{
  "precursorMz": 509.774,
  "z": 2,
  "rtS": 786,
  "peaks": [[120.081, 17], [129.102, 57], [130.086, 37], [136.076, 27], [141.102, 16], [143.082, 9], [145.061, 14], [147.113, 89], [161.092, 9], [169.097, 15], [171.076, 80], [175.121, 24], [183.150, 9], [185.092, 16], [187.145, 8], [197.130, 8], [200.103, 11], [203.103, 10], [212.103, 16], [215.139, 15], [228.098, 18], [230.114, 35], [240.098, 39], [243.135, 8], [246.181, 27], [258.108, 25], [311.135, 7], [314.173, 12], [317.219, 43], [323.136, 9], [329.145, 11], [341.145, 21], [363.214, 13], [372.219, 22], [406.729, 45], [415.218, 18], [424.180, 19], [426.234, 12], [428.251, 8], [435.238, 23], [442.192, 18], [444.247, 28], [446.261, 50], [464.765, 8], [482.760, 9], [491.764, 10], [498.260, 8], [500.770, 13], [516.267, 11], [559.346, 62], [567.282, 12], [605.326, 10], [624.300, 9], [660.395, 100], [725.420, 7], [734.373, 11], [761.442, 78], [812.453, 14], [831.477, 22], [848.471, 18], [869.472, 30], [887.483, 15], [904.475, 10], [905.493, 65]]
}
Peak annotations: y(1) +K = 147.113, y(2) +V = 246.181, y(3) +A = 317.219, y(4) +E = 446.261, y(5) +I = 559.346, y(6) +T = 660.395, y(7) +T = 761.442, y(8) +S = 848.471, y(9) +G = 905.493, b(2) +[Acetyl]-AG = 171.076, b(3) +S = 258.108, y(1)-H2O = 129.102, y(1)-NH3 = 130.086, y(4)-H2O = 428.251, y(7)-H2O(2+) = 372.219, y(9)-H2O = 887.483, y(9)-H2O(2+) = 444.247, b(3)-H2O = 240.098, b(4)-H2O = 341.145, b(5)-H2O = 442.192, a(2) = 143.082, a(3) = 230.114, parent-H2O(2+) = 500.770, internal GS = 145.061, internal TT-H2O = 185.092, internal TI-CO = 187.145, internal TI-H2O = 197.130, internal TT = 203.103, internal TI = 215.139, internal IE = 243.135, internal IEA = 314.173, internal TIEA = 415.218
Peptide: [Acetyl]-AGSTTIEAVK 0.99
Mods: acetylation on the N-terminus
Formula: C43H75N11O17
Bond coverage: 9 of 9
Observed mass: 1017.533 Da

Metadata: Recorded for this sample: strain: H9c2. The peptides come from proteins digested with trypsin. Fragmentation technique: HCD.